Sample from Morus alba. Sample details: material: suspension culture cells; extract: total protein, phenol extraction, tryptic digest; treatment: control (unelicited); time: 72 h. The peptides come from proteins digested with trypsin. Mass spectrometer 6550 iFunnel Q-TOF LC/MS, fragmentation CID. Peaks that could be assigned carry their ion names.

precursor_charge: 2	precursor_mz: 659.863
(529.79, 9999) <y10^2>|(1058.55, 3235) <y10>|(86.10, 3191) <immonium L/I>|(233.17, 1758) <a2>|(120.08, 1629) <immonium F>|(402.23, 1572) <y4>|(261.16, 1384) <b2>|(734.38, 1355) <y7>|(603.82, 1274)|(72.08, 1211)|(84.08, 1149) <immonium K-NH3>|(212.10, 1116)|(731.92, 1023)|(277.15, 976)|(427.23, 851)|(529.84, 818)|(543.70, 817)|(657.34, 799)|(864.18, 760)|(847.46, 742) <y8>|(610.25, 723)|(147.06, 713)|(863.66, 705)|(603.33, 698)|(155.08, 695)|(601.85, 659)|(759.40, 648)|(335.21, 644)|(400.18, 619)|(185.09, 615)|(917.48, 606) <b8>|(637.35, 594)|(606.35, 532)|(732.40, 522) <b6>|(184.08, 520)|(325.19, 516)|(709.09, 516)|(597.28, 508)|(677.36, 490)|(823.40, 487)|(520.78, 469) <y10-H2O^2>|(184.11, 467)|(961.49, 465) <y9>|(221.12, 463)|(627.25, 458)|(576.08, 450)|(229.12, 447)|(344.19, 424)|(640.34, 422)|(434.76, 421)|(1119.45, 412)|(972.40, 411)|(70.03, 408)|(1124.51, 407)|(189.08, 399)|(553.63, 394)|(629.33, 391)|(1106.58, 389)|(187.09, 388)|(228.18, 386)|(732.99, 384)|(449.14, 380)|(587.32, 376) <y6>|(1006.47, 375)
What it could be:
  LFPNLFGQPSAK, 99%
PTMs: none
Share of listed intensity explained: 49%
Cleavages seen: 6 of 11
Precursor neutral mass: 1317.711 Da
Order taken from the database: L1-F2, G7-Q8, P9-K12